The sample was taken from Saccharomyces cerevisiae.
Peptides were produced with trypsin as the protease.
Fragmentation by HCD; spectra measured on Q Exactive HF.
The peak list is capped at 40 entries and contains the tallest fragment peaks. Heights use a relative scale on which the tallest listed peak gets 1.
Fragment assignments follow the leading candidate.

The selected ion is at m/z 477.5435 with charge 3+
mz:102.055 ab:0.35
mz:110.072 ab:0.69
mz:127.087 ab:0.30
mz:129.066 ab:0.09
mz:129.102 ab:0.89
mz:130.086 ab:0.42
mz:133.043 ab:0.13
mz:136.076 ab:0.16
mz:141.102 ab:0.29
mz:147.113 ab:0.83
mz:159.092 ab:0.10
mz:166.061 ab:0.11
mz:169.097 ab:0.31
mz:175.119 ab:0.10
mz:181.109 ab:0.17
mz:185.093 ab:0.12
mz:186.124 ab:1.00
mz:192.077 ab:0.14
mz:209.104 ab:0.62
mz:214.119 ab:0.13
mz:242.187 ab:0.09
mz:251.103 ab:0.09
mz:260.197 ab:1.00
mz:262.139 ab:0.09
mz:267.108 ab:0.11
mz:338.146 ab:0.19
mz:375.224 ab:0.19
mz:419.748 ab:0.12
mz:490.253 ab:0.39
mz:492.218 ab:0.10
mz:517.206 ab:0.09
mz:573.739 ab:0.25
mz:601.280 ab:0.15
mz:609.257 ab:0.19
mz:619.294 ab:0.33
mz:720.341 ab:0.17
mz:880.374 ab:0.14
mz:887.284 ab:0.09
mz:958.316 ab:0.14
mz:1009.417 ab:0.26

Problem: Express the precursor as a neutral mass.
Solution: 1429.609 Da = 3 × (m/z − 1.00728).

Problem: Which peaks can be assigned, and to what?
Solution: 147.11 is y1, 260.20 is y2, 375.22 is y3, 490.25 is y4, 619.29 is y5, 720.34 is y6, 880.37 is y7, 1009.42 is y8, 573.74 is y9++, 609.26 is y10++, 214.12 is b2, 129.10 is y1-H2O, 130.09 is y1-NH3, 242.19 is y2-H2O, 601.28 is y5-H2O, 186.12 is a2, 181.11 is internal AH-CO, 209.10 is internal AH, 267.11 is internal HE, 338.15 is internal AHE, 102.06 is imm(E), 110.07 is imm(H), 133.04 is imm(C(cam))

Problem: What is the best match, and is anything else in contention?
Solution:
* NVAHEC(+57.02)TEDDLK 99%

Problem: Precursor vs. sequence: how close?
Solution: Theoretical m/z = 477.5454, thus error = -4.0 ppm.

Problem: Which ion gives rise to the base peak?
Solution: The signal at m/z 260.197 corresponds to y2, namely the last 2 residues (LK), charge 1+.

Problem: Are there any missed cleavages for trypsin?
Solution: None present.

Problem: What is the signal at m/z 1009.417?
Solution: It is y8 at m/z 1009.417: the last 8 residues (ECTEDDLK), charge 1+.